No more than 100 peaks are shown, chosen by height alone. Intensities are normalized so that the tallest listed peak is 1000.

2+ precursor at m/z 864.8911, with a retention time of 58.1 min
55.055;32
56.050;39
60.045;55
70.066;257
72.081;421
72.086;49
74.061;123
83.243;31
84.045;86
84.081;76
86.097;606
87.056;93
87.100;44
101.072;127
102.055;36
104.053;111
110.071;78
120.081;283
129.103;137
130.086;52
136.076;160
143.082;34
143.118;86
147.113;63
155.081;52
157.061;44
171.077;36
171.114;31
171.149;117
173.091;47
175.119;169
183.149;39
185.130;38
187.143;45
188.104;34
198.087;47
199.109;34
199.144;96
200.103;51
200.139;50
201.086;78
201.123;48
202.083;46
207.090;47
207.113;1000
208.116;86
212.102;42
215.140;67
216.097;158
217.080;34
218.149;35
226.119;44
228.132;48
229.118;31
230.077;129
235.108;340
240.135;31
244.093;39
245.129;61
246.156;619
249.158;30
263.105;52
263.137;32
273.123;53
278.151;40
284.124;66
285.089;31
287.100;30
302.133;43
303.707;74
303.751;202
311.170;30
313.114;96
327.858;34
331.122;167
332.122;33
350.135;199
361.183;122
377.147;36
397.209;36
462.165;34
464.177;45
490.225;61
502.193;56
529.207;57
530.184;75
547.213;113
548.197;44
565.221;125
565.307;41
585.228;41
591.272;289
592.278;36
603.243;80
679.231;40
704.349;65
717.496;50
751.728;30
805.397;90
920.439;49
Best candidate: SFDNTMIDTITEDAR
Certainty: confident, 99%
Modified residues: none; Molecular formula: C71H113N19O29S; Error: +0.2 ppm; Matched intensity: 61%; Cleavages seen: 12 of 14; From protein: Universal stress protein UspA (FTRO_0040140, A0A3F3HEM5); Organism: Fructobacillus tropaeoli; Measured neutral mass: 1727.768 Da
What each peak is: 60.045 [a1] | 74.061 [imm(T)] | 84.045 [imm(E-H2O)] | 86.097 [imm(L/I)] | 87.056 [imm(N)] | 87.100 [imm(L/I) isotope] | 102.055 [imm(E)] | 104.053 [imm(M)] | 120.081 [imm(F)] | 175.119 [y1] | 187.143 [internal-TI-CO] | 188.104 [internal-NT-CO] | 198.087 [internal-NT-H2O] | 201.123 [internal-ID-CO] | 202.083 [internal-DN-CO] | 207.113 [a2] | 208.116 [a2 isotope] | 215.140 [internal-TI] | 216.097 [internal-NT] | 217.080 [internal-DT] | 229.118 [internal-ID] | 230.077 [internal-DN] | 235.108 [b2] | 246.156 [y2] | 263.105 [internal-FD] | 313.114 [internal-DNT-H2O] | 331.122 [internal-DNT] | 332.122 [internal-DNT isotope] | 350.135 [b3] | 361.183 [y3] | 377.147 [internal-FDN] | 462.165 [internal-DNTM] | 464.177 [b4] | 490.225 [y4] | 547.213 [b5-H2O] | 548.197 [b5-NH3] | 565.221 [b5] | 591.272 [y5] | 592.278 [y5 isotope] | 679.231 [b6-NH3] | 704.349 [y6] | 805.397 [y7] | 920.439 [y8]

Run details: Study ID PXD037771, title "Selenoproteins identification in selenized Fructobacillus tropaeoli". organism=Fructobacillus tropaeoli. Proteolysis was carried out with trypsin. Instrument used: Q Exactive HF. Fragmentation used: HCD.